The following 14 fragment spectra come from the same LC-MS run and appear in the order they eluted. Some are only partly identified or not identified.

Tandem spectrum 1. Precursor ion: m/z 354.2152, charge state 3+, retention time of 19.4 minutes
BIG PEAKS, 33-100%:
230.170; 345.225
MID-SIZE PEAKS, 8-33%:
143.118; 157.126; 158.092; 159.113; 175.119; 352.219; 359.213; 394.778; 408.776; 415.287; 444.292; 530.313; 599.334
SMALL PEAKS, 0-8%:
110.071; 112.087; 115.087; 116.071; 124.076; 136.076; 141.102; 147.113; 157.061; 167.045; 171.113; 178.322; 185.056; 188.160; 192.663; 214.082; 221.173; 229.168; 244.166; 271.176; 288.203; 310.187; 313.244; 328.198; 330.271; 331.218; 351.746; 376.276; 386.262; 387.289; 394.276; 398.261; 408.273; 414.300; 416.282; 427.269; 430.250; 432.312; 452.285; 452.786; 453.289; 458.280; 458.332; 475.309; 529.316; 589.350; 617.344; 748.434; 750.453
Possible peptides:
* K[TMT6plex]GDSVGLR, 95%
Modified residues: a TMT 6/10/11-plex tag on K1
Molecular formula: C42[13C]4H82N13[15N]O14
Calculated monoisotopic mass: 1059.6239 Da
Precursor mass error: -0.2 ppm
Share of listed intensity explained: 58%
Fragment matches:
112.087,imm R-17
158.092,y1-17
175.119,y1
230.170,tag ion
271.176,y2-17
288.203,y2
328.198,y3-17
330.271,a1
345.225,y3
387.289,a2
398.261,b2-17
415.287,b2
427.269,y4-17
444.292,y4
530.313,b3
589.350,a4
599.334,b4-18
617.344,b4

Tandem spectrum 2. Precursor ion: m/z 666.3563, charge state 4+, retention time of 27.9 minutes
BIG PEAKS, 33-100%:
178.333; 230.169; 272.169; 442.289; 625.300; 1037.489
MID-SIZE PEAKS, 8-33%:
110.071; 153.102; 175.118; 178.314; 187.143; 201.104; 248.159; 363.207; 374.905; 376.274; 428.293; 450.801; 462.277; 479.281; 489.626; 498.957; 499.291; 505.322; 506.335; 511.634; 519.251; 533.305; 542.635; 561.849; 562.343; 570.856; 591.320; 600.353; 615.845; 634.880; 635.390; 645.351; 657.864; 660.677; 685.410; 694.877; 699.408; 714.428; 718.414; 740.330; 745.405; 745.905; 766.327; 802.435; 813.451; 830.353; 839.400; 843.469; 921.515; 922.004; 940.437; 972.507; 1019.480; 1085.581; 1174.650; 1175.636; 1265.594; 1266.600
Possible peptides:
* [TMT6plex]-KAGPAK[TMT6plex]EQEPMPTVDSHEPR, 95%
Modified residues: a TMT 6/10/11-plex tag on the N-terminus and a TMT 6/10/11-plex tag on K6
Molecular formula: C109[13C]8H190N30[15N]2O36S
Calculated monoisotopic mass: 2661.3950 Da
Precursor mass error: +0.4 ppm
Share of listed intensity explained: 47%
Organism: Homo sapiens
Fragment matches:
110.071,imm H
175.118,y1
230.169,tag ion
272.169,y2
498.957,b10^3
499.291,b10^3 iso1
506.335,b6^2
519.251,y9^2
542.635,b11^3
561.849,b7-18^2
562.343,b7-17^2
570.856,b7^2
625.300,y5
634.880,b8^2
699.408,b9^2
740.330,y6
813.451,b11^2
839.400,y7
940.437,y8
1019.480,y9-18
1037.489,y9
1265.594,y11
1266.600,y11 iso1

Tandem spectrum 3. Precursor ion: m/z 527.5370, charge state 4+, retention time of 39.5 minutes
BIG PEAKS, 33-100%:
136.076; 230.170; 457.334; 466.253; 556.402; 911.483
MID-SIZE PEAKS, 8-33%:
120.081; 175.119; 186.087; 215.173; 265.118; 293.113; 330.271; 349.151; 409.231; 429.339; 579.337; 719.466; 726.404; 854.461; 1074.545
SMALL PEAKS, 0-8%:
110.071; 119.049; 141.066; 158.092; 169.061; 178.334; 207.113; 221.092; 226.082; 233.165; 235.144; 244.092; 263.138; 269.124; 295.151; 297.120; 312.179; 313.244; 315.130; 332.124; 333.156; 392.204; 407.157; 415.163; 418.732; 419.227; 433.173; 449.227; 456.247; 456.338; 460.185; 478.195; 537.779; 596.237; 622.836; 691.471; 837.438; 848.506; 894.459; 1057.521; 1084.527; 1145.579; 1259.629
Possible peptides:
* [TMT6plex]-KVVYENAYGQFIGPHR, 85%
* K[TMT6plex]VVYENAYGQFIGPHR, 15%
These differ only in where the modification sits.
Modified residues: a TMT 6/10/11-plex tag on the N-terminus
Molecular formula: C95[13C]4H148N25[15N]O25
Calculated monoisotopic mass: 2106.1213 Da
Precursor mass error: -1.2 ppm
Share of listed intensity explained: 91%
Organism: Homo sapiens
Fragment matches (top candidate):
110.071,imm H
120.081,imm F
136.076,imm Y
158.092,y1-17
175.119,y1
186.087,internal NA
221.092,internal YG
226.082,internal EN-18
230.170,tag ion
235.144,internal VY-28
244.092,internal EN
263.138,internal VY
265.118,internal YE-28
293.113,internal YE
295.151,y2-17
297.120,internal ENA-18
312.179,y2
315.130,internal ENA
330.271,a1
333.156,internal GQF
349.151,internal NAY
392.204,y3-17
407.157,internal YEN
409.231,y3
419.227,y7-17^2
429.339,a2
449.227,y4-17
456.247,y8^2
457.334,b2
466.253,y4
478.195,internal YENA
537.779,y9^2
556.402,b3
579.337,y5
691.471,a4
719.466,b4
726.404,y6
837.438,y7-17
848.506,b5
854.461,y7
894.459,y8-17
911.483,y8
1057.521,y9-17
1074.545,y9
1145.579,y10
1259.629,y11

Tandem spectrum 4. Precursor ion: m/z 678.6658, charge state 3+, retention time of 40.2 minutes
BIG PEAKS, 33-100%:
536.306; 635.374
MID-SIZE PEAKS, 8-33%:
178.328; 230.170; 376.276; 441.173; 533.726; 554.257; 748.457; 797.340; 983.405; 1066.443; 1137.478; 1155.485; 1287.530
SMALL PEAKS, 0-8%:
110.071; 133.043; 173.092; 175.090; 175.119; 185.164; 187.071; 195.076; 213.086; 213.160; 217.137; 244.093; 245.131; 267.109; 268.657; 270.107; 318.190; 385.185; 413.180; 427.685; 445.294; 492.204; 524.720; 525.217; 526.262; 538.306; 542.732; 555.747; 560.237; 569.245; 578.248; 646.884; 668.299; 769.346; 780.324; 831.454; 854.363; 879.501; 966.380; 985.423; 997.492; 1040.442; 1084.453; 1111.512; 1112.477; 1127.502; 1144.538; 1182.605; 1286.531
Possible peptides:
* SSEHINEGETAMLVC[Carbamidomethyl]K[TMT6plex], 99%
Modified residues: carbamidomethylation on C15 and a TMT 6/10/11-plex tag on K16
Molecular formula: C81[13C]4H141N22[15N]O30S2
Calculated monoisotopic mass: 2032.9761 Da
Precursor mass error: -0.2 ppm
Share of listed intensity explained: 87%
Organism: Homo sapiens
Fragment matches:
110.071,imm H
133.043,imm C(cam)
173.092,internal TA
185.164,internal LV-28
187.071,internal EG
213.160,internal LV
217.137,internal ML-28
230.170,tag ion
244.093,internal NE
245.131,internal ML
267.109,internal EH
268.657,y2^2
318.190,y3^2
376.276,y1
413.180,a4
427.685,b8^2
441.173,b4
492.204,b9^2
526.262,a5
533.726,b10-18^2
536.306,y2
542.732,b10^2
554.257,b5
569.245,b11-18^2
578.248,b11^2
635.374,y3
668.299,b6
748.457,y4
769.346,a7
797.340,b7
854.363,b8
879.501,y5
966.380,b9-17
983.405,b9
1066.443,b10-18
1084.453,b10
1127.502,a11
1137.478,b11-18
1155.485,b11
1286.531,b12
1287.530,b12 iso1

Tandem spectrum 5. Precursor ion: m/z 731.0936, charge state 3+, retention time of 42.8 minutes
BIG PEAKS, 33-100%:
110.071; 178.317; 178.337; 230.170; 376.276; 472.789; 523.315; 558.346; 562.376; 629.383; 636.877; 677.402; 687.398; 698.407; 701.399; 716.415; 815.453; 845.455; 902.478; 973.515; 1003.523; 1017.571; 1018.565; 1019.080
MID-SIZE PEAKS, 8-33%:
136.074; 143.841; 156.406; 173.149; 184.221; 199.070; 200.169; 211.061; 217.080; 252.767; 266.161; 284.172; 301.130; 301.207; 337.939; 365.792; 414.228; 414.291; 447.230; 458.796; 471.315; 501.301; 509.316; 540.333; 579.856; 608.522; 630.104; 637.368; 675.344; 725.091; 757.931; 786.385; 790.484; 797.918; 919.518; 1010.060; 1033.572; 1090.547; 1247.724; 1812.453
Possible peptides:
* [TMT6plex]-GYK[TMT6plex]HTLN[Deamidated]QIDSVK[TMT6plex], 65%
* [TMT6plex]-GYK[TMT6plex]HTLNQ[Deamidated]IDSVK[TMT6plex], 35%
These differ only in where the modification sits.
Organism: Bos taurus
Fragment matches (top candidate):
110.071,imm H
136.074,imm Y
230.170,tag ion
376.276,y1
472.789,b4^2
523.315,b5^2
562.376,y3
579.856,b6^2
637.368,b7^2
677.402,y4
701.399,b8^2
725.091,parent-18^3
790.484,y5
815.453,b10^2
1033.572,y7

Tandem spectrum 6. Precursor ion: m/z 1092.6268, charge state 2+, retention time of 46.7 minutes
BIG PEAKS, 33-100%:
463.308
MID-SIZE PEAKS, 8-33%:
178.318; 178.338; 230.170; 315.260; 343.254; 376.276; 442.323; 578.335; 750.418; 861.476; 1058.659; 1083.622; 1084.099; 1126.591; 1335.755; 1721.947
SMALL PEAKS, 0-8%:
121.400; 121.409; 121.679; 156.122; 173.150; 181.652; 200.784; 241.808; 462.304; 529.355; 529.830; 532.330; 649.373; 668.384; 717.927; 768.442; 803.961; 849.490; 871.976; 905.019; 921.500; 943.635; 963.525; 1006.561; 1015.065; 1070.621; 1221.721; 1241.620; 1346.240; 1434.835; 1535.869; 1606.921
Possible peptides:
* [TMT6plex]-IVSGK[TMT6plex]DYNVTAN[Deamidated]SK[TMT6plex], 99%
Modified residues: a TMT 6/10/11-plex tag on the N-terminus, a TMT 6/10/11-plex tag on K5, deamidation on N12 and a TMT 6/10/11-plex tag on K14
Molecular formula: C88[13C]12H165N20[15N]3O30
Calculated monoisotopic mass: 2183.2406 Da
Precursor mass error: -0.7 ppm
Share of listed intensity explained: 80%
Organism: Homo sapiens
Fragment matches:
230.170,tag ion
315.260,a1
343.254,b1
376.276,y1
442.323,b2
463.308,y2
529.355,b3
578.335,y3
649.373,y4
668.384,b8^2
717.927,b9^2
750.418,y5
768.442,b10^2
803.961,b11^2
849.490,y6
861.476,b12^2
871.976,y12^2
921.500,y13^2
943.635,b5
963.525,y7
1058.659,b6
1083.622,parent-18^2
1126.591,y8
1221.721,b7
1241.620,y9
1335.755,b8
1434.835,b9
1535.869,b10
1606.921,b11
1721.947,b12

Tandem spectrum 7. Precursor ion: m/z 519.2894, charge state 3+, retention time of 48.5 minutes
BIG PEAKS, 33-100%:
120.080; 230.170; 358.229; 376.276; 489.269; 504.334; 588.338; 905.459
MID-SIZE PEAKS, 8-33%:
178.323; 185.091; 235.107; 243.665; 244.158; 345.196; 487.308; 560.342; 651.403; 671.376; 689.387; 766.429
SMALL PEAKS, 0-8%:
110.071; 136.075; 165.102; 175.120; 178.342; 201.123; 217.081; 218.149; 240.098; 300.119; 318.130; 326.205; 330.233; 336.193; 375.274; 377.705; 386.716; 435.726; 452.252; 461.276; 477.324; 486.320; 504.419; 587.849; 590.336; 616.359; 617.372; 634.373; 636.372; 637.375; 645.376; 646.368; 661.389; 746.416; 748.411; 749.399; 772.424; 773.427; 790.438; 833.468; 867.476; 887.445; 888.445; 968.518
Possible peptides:
* [TMT6plex]-QMVTTDFQK[TMT6plex], 99%
Modified residues: a TMT 6/10/11-plex tag on the N-terminus and a TMT 6/10/11-plex tag on K9
Molecular formula: C63[13C]8H116N14[15N]2O20S
Calculated monoisotopic mass: 1554.8482 Da
Precursor mass error: -1.1 ppm
Share of listed intensity explained: 83%
Organism: Homo sapiens
Fragment matches:
120.080,imm F
201.123,internal VT
217.081,internal TD
230.170,tag ion
244.158,y2-17^2
300.119,internal TTD-18
318.130,internal TTD
326.205,y3^2
330.233,a1
358.229,b1
376.276,y1
461.276,a2
486.320,y2-18
487.308,y2-17
489.269,b2
504.334,y2
560.342,a3
588.338,b3
634.373,y3-17
651.403,y3
661.389,a4
671.376,b4-18
689.387,b4
749.399,y4-17
766.429,y4
772.424,b5-18
773.427,b5-18 iso1
790.438,b5
867.476,y5
887.445,b6-18
888.445,b6-18 iso1
905.459,b6
968.518,y6

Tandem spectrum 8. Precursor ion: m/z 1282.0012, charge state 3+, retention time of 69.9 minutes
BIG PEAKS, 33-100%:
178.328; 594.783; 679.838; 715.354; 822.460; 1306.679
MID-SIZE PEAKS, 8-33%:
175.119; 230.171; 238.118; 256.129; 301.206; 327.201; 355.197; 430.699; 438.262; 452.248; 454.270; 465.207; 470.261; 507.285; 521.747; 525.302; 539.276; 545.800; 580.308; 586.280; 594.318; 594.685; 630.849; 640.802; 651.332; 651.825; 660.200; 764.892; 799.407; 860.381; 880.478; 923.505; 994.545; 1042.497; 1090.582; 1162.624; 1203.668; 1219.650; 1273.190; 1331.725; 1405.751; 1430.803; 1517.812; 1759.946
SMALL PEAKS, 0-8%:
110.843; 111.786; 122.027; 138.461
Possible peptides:
* [TMT6plex]-AHSS[Phospho]PASLQLGAVSPGTLTPTGVVSGPAATPTAQHLR, 90%
Modified residues: a TMT 6/10/11-plex tag on the N-terminus and phosphorylation on S4
Molecular formula: C161[13C]4H273N47[15N]O55P
Calculated monoisotopic mass: 3842.9883 Da
Precursor mass error: -1.7 ppm
Share of listed intensity explained: 77%
Organism: Homo sapiens
Fragment matches:
175.119,y1
230.171,tag ion
238.118,internal PAS-18
256.129,internal PAS
301.206,b1
355.197,internal AVSP
430.699,b6^2
438.262,b2
465.207,b7-18^2
470.261,internal PGTLT
507.285,b3-18
521.747,b8-18^2
525.302,b3
545.800,b9-98^2
586.280,b9-17^2
594.318,b4-98
594.783,b9^2
630.849,b11-98^2
651.332,b10^2
679.838,b11^2
715.354,b12^2
764.892,b13^2
799.407,b14-18^2
822.460,y7
860.381,b6
880.478,y18^2
923.505,y8
994.545,y9
1042.497,b8-18
1090.582,b9-98
1162.624,y11
1203.668,b10-98
1219.650,y12
1306.679,y13
1331.725,b12-98
1405.751,y14
1430.803,b13-98
1517.812,b14-98
1759.946,y18

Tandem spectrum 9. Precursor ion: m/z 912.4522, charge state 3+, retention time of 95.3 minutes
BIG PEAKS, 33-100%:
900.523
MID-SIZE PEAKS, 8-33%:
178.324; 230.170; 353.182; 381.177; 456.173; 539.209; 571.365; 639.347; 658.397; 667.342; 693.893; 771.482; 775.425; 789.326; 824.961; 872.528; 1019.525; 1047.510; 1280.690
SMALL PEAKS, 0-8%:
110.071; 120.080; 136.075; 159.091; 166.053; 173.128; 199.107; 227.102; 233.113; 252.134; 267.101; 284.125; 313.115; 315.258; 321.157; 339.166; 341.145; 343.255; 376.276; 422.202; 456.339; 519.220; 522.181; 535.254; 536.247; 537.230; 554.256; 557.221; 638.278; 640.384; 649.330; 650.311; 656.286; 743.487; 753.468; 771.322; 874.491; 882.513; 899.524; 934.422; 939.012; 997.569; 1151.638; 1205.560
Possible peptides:
* [TMT6plex]-LLDSLEPPGEPGPSTNIPENDTVD, 90%
Modified residues: a TMT 6/10/11-plex tag on the N-terminus
Molecular formula: C115[13C]4H188N27[15N]O45
Calculated monoisotopic mass: 2734.3388 Da
Precursor mass error: -1.5 ppm
Share of listed intensity explained: 62%
Organism: Homo sapiens
Fragment matches:
199.107,internal EP-28
227.102,internal EP
230.170,tag ion
233.113,y2
252.134,internal PPG
284.125,internal PGE
315.258,a1
339.166,internal PGPS
341.145,internal PEN
343.255,b1
381.177,internal EPPG
456.173,internal PEND
456.339,b2
535.254,internal PPGEPG
554.256,internal PGPSTN
557.221,internal PENDT
571.365,b3
640.384,b4-18
656.286,internal PENDTV
658.397,b4
743.487,a5
753.468,b5-18
771.322,y7-18
771.482,b5
789.326,y7
872.528,a6
882.513,b6-18
900.523,b6
997.569,b7
1280.690,b10

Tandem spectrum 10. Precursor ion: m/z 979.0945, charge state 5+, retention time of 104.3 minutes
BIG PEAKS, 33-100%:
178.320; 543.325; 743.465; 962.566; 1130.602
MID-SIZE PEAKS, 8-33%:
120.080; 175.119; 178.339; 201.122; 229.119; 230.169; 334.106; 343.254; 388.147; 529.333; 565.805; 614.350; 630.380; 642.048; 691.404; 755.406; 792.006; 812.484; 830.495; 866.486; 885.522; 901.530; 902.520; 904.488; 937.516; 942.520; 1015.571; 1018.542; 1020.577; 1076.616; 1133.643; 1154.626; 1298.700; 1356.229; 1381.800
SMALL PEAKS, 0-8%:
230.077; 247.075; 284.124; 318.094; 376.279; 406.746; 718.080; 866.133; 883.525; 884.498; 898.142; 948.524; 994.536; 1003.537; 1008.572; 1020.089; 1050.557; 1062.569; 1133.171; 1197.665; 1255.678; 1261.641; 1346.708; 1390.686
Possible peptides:
* [TMT6plex]-LWTLSANDMEDDSMDLIDSDELLDPEDLK[TMT6plex]K[TMT6plex]PDPASLR selected as M+1, 99%
Modified residues: a TMT 6/10/11-plex tag on the N-terminus, a TMT 6/10/11-plex tag on K29 and a TMT 6/10/11-plex tag on K30
Molecular formula: C203[13C]12H344N47[15N]3O74S2
Calculated monoisotopic mass: 4889.4447 Da
Share of listed intensity explained: 65%
Organism: Homo sapiens
Fragment matches:
175.119,y1
201.122,internal LS
229.119,internal DL
230.077,internal ND
230.169,tag ion
247.075,internal DM
284.124,internal DPA
318.094,internal DDS
334.106,internal DSM
343.254,b1
388.147,internal SAND
529.333,b2
543.325,y5
630.380,b3
642.048,y13^3
718.080,y15^3
743.465,b4
755.406,y7
792.006,y10^2
812.484,b5-18
830.495,b5
883.525,b6-18
901.530,b6
904.488,y20^3
962.566,y13^2
1015.571,b7
1020.089,y14^2
1076.616,y15^2
1130.602,b8
1133.171,y16^2
1261.641,b9
1298.700,y19^2
1356.229,y20^2
1390.686,b10

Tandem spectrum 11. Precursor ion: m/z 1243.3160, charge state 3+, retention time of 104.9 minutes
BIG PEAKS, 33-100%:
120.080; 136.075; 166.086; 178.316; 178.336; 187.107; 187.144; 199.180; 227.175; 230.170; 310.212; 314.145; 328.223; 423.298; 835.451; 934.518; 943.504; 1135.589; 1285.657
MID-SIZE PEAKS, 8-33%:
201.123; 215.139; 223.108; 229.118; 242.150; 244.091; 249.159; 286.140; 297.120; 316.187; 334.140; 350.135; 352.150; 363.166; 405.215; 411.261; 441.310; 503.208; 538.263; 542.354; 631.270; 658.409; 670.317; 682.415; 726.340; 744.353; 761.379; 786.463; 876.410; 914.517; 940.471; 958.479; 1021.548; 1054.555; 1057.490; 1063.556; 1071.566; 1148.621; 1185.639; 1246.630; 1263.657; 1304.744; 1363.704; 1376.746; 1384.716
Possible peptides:
* IITITGTQDQIQNAQYLLQNSVK[TMT6plex]QYADVEGF, 90%
Modified residues: a TMT 6/10/11-plex tag on K23
Molecular formula: C163[13C]4H264N41[15N]O54
Calculated monoisotopic mass: 3726.9308 Da
Precursor mass error: -1.2 ppm
Share of listed intensity explained: 60%
Fragment matches:
120.080,imm F
136.075,imm Y
166.086,y1
187.107,internal SV
187.144,internal IT-28
199.180,a2
201.123,internal VE-28
215.139,internal IT
223.108,y2
227.175,b2
229.118,internal VE
230.170,tag ion
242.150,internal QI
244.091,internal QD
286.140,internal ADV
310.212,b3-18
314.145,internal QNA
316.187,internal TIT
328.223,b3
334.140,y3-18
350.135,internal YAD
352.150,y3
363.166,internal AQY
405.215,internal QYL
423.298,b4-18
441.310,b4
542.354,b5
658.409,internal NSVK[TMT6plex]
682.415,b7-18
943.504,b9
1071.566,b10
1285.657,y9
1384.716,y10

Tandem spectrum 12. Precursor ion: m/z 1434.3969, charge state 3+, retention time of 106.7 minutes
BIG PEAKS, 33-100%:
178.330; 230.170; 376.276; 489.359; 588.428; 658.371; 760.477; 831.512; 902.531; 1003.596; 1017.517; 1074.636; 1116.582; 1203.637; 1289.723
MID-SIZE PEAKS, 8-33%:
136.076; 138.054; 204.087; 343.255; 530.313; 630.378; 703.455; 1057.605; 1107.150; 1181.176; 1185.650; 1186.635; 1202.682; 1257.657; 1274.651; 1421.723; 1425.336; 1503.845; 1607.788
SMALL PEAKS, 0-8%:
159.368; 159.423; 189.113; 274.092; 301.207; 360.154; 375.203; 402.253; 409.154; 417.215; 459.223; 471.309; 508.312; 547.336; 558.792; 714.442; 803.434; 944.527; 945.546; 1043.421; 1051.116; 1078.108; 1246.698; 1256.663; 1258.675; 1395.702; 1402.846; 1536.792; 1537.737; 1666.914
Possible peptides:
* [TMT6plex]-ATQQPFDVSAFN[Deamidated]ASYSDSGLFGIYTISQATAAGDVIK[TMT6plex] selected as M+1, 80%
* [TMT6plex]-ATQQPFDVSAFNASYSDSGLFGIYTISQATAAGDVIK[TMT6plex] selected as M+2, 10%
A deamidated peptide is hard to tell from a heavier isotope of the unmodified one.
Organism: Homo sapiens
Fragment matches (top candidate):
136.076,imm Y
230.170,tag ion
301.207,b1
360.154,internal PFD
375.203,internal GLFG
376.276,y1
402.253,b2
459.223,internal PFDV
489.359,y2
530.313,b3
588.428,y3
630.378,a4
658.371,b4
703.455,y4
760.477,y5
831.512,y6
1003.596,y8
1017.517,b7
1057.605,y9-17
1074.636,y9
1116.582,b8
1202.682,y10
1274.651,b10
1289.723,y11
1421.723,b11
1503.845,y13
1607.788,b13
1666.914,y14

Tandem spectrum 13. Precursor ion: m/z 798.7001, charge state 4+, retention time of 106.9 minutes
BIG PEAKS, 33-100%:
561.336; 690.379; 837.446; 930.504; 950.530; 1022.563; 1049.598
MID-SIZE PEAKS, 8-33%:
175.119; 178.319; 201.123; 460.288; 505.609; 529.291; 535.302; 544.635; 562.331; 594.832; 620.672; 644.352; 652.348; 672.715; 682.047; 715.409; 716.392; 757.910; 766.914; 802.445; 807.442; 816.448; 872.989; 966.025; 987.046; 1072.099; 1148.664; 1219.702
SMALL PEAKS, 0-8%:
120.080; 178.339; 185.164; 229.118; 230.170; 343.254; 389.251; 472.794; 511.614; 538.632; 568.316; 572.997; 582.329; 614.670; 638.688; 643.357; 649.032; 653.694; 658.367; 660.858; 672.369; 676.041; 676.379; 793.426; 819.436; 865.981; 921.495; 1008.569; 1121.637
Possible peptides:
* IK[TMT6plex]EDEDDK[TMT6plex]TVLDLAVVLFETATLR, 99%
Modified residues: a TMT 6/10/11-plex tag on K2 and a TMT 6/10/11-plex tag on K8
Molecular formula: C137[13C]8H241N31[15N]2O46
Calculated monoisotopic mass: 3190.7743 Da
Precursor mass error: -0.9 ppm
Share of listed intensity explained: 74%
Organism: Homo sapiens
Fragment matches:
120.080,imm F
175.119,y1
201.123,internal TV
229.118,internal LD
230.170,tag ion
389.251,y3
460.288,y4
511.614,b9^3
544.635,b10^3
561.336,y5
582.329,b11^3
620.672,b12^3
658.367,b13^3
672.369,y6-18
682.047,b14^3
690.379,y6
716.392,b8^2
757.910,b9-18^2
766.914,b9^2
807.442,b10-18^2
816.448,b10^2
819.436,y7-18
837.446,y7
872.989,b11^2
921.495,b12-18^2
930.504,b12^2
950.530,y8
987.046,b13^2
1022.563,b14^2
1049.598,y9
1072.099,b15^2
1121.637,b16^2
1148.664,y10
1219.702,y11

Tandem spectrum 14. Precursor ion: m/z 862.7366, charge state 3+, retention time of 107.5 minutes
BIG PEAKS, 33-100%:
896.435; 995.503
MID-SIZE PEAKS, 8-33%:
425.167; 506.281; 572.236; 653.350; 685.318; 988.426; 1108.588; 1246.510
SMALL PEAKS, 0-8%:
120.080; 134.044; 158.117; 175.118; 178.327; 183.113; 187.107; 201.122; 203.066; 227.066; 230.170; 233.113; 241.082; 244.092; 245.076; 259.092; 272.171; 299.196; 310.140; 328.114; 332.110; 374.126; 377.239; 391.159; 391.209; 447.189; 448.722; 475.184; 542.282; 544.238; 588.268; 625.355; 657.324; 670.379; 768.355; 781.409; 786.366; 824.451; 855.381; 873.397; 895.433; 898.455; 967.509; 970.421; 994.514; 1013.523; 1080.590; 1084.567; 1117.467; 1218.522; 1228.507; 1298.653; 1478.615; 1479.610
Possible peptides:
* [TMT6plex]-FEFQDVIPPDDFLTSDEEVD, 90%
Modified residues: a TMT 6/10/11-plex tag on the N-terminus
Molecular formula: C114[13C]4H169N22[15N]O42
Calculated monoisotopic mass: 2585.1900 Da
Precursor mass error: -0.8 ppm
Share of listed intensity explained: 72%
Organism: Homo sapiens
Fragment matches:
120.080,imm F
134.044,y1
203.066,internal SD
227.066,internal DE-18
230.170,tag ion
233.113,y2
241.082,internal EE-18
244.092,internal QD
245.076,internal DE
259.092,internal EE
310.140,internal PPD
328.114,internal PDD
332.110,internal SDE
377.239,b1
391.159,internal FQD
425.167,internal PPDD
475.184,internal PDDF
506.281,b2
572.236,internal PPDDF
588.268,internal PDDFL
625.355,a3
653.350,b3
685.318,internal PPDDFL
781.409,b4
896.435,b5
967.509,a6
995.503,b6
1080.590,a7
1108.588,b7
1478.615,y13
1479.610,y13 iso1

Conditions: This one is from Homo sapiens. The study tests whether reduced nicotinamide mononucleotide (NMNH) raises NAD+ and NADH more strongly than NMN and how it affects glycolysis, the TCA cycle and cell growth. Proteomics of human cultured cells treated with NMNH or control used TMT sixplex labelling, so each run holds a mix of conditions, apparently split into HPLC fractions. Recorded for this sample: material: cultured cells. Proteolytic enzyme: trypsin. The instrument was Orbitrap Fusion Lumos, and the fragmentation method was HCD.